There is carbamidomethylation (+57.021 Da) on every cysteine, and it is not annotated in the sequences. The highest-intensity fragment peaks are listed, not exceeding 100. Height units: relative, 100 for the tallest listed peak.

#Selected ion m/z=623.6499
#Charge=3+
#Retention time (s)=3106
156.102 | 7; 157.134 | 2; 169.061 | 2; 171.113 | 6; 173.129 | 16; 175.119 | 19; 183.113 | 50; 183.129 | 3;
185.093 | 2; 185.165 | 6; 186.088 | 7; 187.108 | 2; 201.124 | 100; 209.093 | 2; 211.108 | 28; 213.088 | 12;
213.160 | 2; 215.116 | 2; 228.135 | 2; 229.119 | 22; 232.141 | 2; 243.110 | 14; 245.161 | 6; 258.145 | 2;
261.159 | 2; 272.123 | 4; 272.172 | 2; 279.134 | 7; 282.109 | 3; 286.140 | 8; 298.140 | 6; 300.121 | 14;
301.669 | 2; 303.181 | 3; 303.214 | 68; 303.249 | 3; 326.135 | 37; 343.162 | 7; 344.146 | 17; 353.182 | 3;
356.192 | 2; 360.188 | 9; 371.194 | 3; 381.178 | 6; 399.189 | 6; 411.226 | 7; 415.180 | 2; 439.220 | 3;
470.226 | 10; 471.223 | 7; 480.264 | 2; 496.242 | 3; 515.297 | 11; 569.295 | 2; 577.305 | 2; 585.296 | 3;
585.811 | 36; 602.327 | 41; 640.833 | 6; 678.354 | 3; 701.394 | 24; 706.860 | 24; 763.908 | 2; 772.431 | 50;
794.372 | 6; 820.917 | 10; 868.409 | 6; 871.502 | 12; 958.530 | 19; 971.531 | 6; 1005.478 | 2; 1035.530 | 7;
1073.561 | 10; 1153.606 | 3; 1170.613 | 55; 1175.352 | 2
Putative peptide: EVDLGGQPDSVAVSPDKR [99%]
Molecular formula: C78H129N23O30
Calculated mass: 1867.9276 Da
Intensity explained: 78%
Cleavages seen: 14 of 17
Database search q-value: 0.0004
Precursor neutral mass: 1867.928 Da
Residues whose order the peaks leave open: E1-V2, G6-Q7, P15-D16
Marked peaks:
| m/z | ion |
|---|---|
| 175.119 | y1 |
| 303.214 | y2 |
| 515.297 | y4 |
| 602.327 | y5 |
| 301.669 | y5^2 |
| 701.394 | y6 |
| 772.431 | y7 |
| 871.502 | y8 |
| 958.530 | y9 |
| 1073.561 | y10 |
| 1170.613 | y11 |
| 585.811 | y11^2 |
| 678.354 | y13^2 |
| 706.860 | y14^2 |
| 820.917 | y16^2 |
| 229.119 | b2 |
| 344.146 | b3 |
| 585.296 | y5-NH3 |
| 640.833 | y12-H2O^2 |
| 211.108 | b2-H2O |
| 326.135 | b3-H2O |
| 439.220 | b4-H2O |
| 496.242 | b5-H2O |
| 201.124 | a2 |
| 171.113 | int LG |
| 185.093 | int SP |
| 186.088 | int GQ |
| 187.108 | int SV |
| 213.088 | int PD |
| 228.135 | int LGG |
| 243.110 | int GGQ |
| 258.145 | int SVA |
| 282.109 | int PDS-H2O |
| 286.140 | int DLG |
| 300.121 | int PDS |
| 343.162 | int DLGG |
| 356.192 | int LGGQ |
| 399.189 | int PDSV |
| 470.226 | int PDSVA |
| 569.295 | int PDSVAV |

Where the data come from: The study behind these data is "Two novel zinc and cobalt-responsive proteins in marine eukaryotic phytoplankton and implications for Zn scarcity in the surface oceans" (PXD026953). Conditions of this sample: organism: Thalassiosira pseudonana; strain: CCMP1335; material: whole cells; treatment: cobalt added (no zinc); time: log phase; medium: EDTA-buffered trace metal seawater medium. The protease here was trypsin. Instrument = Q Exactive.